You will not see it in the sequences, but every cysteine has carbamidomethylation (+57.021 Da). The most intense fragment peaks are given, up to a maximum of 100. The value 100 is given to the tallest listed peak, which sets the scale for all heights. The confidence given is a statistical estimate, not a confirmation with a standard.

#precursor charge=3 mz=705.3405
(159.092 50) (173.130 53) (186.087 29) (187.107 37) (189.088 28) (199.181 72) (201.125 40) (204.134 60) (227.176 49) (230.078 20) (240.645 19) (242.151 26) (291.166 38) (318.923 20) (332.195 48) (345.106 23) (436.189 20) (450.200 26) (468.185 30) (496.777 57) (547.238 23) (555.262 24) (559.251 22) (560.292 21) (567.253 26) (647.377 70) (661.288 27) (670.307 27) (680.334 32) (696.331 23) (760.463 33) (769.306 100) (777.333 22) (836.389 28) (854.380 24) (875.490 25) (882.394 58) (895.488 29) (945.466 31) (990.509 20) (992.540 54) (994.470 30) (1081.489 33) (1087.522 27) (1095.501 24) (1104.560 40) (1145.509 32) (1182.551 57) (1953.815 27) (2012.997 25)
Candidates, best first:
1. SNHEVSDLQNDDITTIQGK, near certain
Modifications: none
Formula: C86H140N26O36
Precursor error: +3.5 ppm
Backbone bonds with an ion: 11 of 18
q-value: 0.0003
Measured neutral mass: 2113.000 Da
Fragment annotation:
204.134	y2
332.195	y3
647.377	y6
760.463	y7
875.490	y8
990.509	y9
1104.560	y10
468.185	b4
567.253	b5
769.306	b7
882.394	b8
187.107	y2-NH3
1087.522	y10-NH3
345.106	NDD internal

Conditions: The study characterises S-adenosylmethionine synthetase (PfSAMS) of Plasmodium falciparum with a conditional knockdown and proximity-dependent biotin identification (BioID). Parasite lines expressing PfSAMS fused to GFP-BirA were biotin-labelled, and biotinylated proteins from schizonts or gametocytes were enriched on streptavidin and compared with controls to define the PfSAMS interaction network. The protein sample was treated with trypsin for digestion. The data were collected using HCD fragmentation.